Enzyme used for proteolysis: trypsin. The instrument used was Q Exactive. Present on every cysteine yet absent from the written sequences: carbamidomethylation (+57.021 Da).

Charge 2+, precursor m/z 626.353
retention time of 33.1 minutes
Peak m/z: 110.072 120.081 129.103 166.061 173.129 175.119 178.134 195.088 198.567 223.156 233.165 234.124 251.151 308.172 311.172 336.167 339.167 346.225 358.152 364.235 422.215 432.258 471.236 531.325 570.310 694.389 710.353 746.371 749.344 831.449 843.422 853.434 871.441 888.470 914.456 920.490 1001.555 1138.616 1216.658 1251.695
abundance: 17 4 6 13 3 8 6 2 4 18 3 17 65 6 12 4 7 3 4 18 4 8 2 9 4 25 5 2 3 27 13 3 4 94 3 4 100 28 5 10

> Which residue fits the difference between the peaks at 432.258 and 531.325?
Here the gap is 99.067, a match for valine (V) with its residue mass of 99.068.

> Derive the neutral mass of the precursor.
A neutral mass of 1250.691 Da follows from (m/z − 1.00728) × 2.

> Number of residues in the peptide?
The peptide is 11 residues long.

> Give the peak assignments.
175.119 -> y1 +R, 432.258 -> y4 +GSI, 531.325 -> y5 +V, 694.389 -> y6 +Y, 831.449 -> y7 +H, 888.470 -> y8 +G, 1001.555 -> y9 +L, 1138.616 -> y10 +H, 251.151 -> b2 +LH, 364.235 -> b3 +L, 871.441 -> y8-NH3, 346.225 -> b3-H2O, 223.156 -> a2, 1251.695 -> precursor, 195.088 -> internal GH, 308.172 -> internal HLG, 358.152 -> internal GHY, 471.236 -> internal LGHY, 110.072 -> Imm-H

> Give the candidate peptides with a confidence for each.
LHLGHYVGSIR
Probability correct: 99%

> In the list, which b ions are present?
b2 and b3.

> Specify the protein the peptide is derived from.
Tryptophan--tRNA ligase (trpS, A0A0B7GX31, Treponema phagedenis), residues 16 to 26; number of other genes with the same peptide: 1.

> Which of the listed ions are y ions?
y1, y4, y5, y6, y7, y8, y9 and y10.

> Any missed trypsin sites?
None.